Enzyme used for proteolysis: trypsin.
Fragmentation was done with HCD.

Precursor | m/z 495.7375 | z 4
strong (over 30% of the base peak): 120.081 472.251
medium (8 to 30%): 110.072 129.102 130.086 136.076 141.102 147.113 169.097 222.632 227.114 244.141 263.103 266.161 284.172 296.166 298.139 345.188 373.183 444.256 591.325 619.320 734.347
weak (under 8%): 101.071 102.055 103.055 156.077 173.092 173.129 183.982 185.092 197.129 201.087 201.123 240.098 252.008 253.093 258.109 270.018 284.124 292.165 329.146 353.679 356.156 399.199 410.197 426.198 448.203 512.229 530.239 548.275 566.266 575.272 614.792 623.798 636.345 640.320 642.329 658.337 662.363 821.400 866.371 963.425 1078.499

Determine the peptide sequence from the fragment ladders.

With m/z 495.7375 and charge 4+, the precursor has a neutral mass of 1978.921 Da.

Beginning at water plus a proton (19.018), read the y ions from the C-terminus:
y1 147.113: +128.095 = K
y2 284.172: +137.059 = H
y3 399.199: +115.027 = D
y4 530.239: +131.040 = M
y5 658.337: +128.098 = K
y6 821.400: +163.063 = Y
y8 1078.499: +257.099 = perhaps A + W, or C(+57.02) + P, or E + Q (order unknown)
Mass difference, last y ion to MH+: 901.43 = a gap (residues unknown)

b ladder as read from the N-terminus, with a proton (1.007) as the base:
b2 244.141: +243.134 = perhaps D + K, or R + S (order unknown)
b3 373.183: +129.042 = E
b4 472.251: +99.068 = V
b5 619.320: +147.069 = F
b6 734.347: +115.027 = D

Joining the ladders at b 734.347 and y 1078.499: 168.09 = perhaps A + P (order unknown)

Putting the steps together: [243.134]EVFD[168.09][257.099]YKMDHK. This is not a full sequence.

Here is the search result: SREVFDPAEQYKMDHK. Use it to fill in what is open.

243.134 Da is SR, whose residues add up to 243.133.
168.09 Da is PA, whose residues add up to 168.090.
257.099 Da is EQ, whose residues add up to 257.101.
Total: 1978.921 Da calculated, 1978.921 Da from the precursor.

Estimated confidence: confident, 99%
What each peak is: immonium Q 101.071 | immonium E 102.055 | immonium H 110.072 | immonium F 120.081 | y1-H2O+ 129.102 | y1-NH3+ 130.086 | immonium Y 136.076 | internal PA-CO 141.102 | y1+ 147.113 | internal PA 169.097 | internal AE-CO 173.092 | internal AE 201.087 | b2-NH3+ 227.114 | internal EQ-H2O 240.098 | b2+ 244.141 | internal DH 253.093 | internal EQ 258.109 | internal FD 263.103 | y2-H2O+ 266.161 | internal DPA 284.124 | y2+ 284.172 | internal YK 292.165 | internal PAE 298.139 | internal AEQ 329.146 | a3+ 345.188 | b3-NH3+ 356.156 | b3+ 373.183 | y3+ 399.199 | internal PAEQ 426.198 | a4+ 444.256 | b4+ 472.251 | y4-H2O+ 512.229 | y4+ 530.239 | y9++ 575.272 | a5+ 591.325 | y10-H2O++ 614.792 | b5+ 619.320 | y10++ 623.798 | y5-H2O+ 640.320 | y5+ 658.337 | b6+ 734.347 | y6+ 821.400 | y8+ 1078.499